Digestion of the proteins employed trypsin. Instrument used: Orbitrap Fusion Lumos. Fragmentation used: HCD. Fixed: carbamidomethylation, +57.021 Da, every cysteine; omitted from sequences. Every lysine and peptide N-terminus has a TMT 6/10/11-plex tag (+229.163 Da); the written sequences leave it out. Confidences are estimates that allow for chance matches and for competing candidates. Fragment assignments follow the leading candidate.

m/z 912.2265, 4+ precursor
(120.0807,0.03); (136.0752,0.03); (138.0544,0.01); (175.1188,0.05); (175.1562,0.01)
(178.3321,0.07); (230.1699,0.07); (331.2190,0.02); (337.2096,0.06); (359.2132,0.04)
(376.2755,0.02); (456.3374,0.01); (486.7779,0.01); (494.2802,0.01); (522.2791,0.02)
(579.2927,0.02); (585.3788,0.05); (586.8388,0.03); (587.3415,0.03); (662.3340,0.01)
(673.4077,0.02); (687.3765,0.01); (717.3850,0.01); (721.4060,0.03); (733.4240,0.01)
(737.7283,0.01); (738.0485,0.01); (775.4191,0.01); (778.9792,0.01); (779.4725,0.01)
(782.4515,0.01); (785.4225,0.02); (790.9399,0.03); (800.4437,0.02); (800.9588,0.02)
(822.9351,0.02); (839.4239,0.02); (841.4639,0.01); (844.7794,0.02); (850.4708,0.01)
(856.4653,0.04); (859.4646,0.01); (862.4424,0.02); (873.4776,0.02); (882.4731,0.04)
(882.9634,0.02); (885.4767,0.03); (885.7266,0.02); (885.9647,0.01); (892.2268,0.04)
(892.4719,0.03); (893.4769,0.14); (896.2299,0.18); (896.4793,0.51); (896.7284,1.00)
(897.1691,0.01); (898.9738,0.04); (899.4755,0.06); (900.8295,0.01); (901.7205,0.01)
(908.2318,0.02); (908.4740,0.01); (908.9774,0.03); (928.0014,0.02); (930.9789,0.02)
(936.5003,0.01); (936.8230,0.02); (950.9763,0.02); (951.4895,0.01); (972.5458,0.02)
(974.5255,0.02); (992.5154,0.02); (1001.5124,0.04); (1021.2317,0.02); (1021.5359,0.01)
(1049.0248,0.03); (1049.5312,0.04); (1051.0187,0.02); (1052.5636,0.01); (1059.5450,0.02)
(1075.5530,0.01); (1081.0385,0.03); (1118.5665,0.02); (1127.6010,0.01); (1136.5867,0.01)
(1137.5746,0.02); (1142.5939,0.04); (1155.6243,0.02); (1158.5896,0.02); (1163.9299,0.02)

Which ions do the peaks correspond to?
y1 +R at 175.1188; y2 +R at 331.2190; y6 at 673.4077; y6 2+ at 337.2096; y8 +AE at 873.4776; y9 +V at 972.5458; y9 2+ at 486.7779; y11 2+ +SL at 586.8388; y15 2+ at 800.4437; y17 2+ +GE at 893.4769; y18 2+ +N(+0.98) at 950.9763; y19 2+ +T at 1001.5124; y24 3+ at 936.5003; b1 +E at 359.2132; b2 +Y at 522.2791; b3 +G at 579.2927; b5 +M(+15.99)I at 839.4239; b10 2+ at 822.9351; b12 2+ +TN(+0.98) at 930.9789; b15 2+ +GEN at 1081.0385; b16 2+ +I at 1137.5746; y7-NH3 at 785.4225; y8-NH3 at 856.4653; y19-H2O 2+ at 992.5154; b4-CH4SO at 662.3340; b5-CH4SO at 775.4191; a2 at 494.2802; precursor-CH4SO 4+ at 896.2299; Y immonium at 136.0752; whole tag at 230.1699; y11 2+ isotope at 587.3415; precursor-CH4SO 4+ isotope at 896.4793; precursor-CH4SO 4+ 2nd isotope at 896.7284

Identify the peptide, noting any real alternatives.
* EYGM(+15.99)IYLGKDTN(+0.98)GENIAESLVAEGLATRR | very high